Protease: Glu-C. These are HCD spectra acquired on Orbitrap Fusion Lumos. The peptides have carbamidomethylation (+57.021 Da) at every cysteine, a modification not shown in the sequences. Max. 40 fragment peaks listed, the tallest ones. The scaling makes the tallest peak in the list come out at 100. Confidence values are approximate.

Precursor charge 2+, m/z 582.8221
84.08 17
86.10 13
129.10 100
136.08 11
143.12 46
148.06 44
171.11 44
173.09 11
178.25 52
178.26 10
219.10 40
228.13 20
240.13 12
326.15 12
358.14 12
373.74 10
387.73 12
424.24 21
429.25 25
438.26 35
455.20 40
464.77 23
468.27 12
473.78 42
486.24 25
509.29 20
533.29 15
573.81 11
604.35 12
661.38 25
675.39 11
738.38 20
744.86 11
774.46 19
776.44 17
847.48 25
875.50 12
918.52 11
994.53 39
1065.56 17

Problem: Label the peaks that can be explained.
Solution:
mz,ion
148.06,y1
219.10,y2
738.38,y7
994.53,y10
1065.56,y11
533.29,y11^2
171.11,b2
228.13,b3
661.38,b7
774.46,b8
387.73,b8^2
875.50,b9
438.26,b9^2
473.78,b10^2
509.29,b11^2
429.25,b9-H2O^2
464.77,b10-H2O^2
143.12,a2
573.81,prec-H2O^2
173.09,int(TA)
84.08,Imm-K-NH3
86.10,Imm-L/I

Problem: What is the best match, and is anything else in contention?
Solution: {"VAGAKPHITAAE": "very high, 99%"}

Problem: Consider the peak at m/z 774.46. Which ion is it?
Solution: mz=774.46; ion=b8; description=the first 8 residues (VAGAKPHI), charge 1+

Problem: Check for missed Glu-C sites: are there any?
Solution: Zero missed sites.

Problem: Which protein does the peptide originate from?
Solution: MICOS complex subunit MIC60 (IMMT, Q16891), residues 317 to 328.

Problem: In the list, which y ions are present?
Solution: y1, y2, y7, y10 and y11.